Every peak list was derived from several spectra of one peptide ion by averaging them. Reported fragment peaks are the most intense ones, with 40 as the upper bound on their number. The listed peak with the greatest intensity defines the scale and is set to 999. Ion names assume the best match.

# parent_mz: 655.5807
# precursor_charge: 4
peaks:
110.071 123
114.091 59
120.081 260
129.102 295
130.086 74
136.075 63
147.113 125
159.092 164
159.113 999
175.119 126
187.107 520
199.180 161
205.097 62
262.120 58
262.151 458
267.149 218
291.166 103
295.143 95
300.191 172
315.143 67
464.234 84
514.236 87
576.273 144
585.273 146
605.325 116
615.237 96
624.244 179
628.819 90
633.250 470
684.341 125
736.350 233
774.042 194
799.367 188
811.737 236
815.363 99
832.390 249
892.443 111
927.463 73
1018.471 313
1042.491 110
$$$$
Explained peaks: 175.12 is y1 +R, 262.15 is y2 +S, 514.24 is y4 +HD, 585.27 is y5 +A, 684.34 is y6 +V, 799.37 is y7 +D, 927.46 is y8 +K, 464.23 is y8++, 1042.49 is y9 +D, 628.82 is y11++ +TL, 892.44 is y16++, 736.35 is y20+++, 774.04 is y21+++ +L, 811.74 is y22+++ +L, 187.11 is b2 +SV, 300.19 is b3 +L, 159.11 is a2, 110.07 is immonium H
Plausible peptides:
* SVLLGDNHGLEIDTLDKDVAHDSR: secure, 99%
Theoretical neutral mass: 2618.2936 Da
Residues whose order the peaks leave open: S1-V2, G5-H8, G9-D13, T14-L15, H21-D22

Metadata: The sample is from Escherichia coli. Fragmentation type: HCD.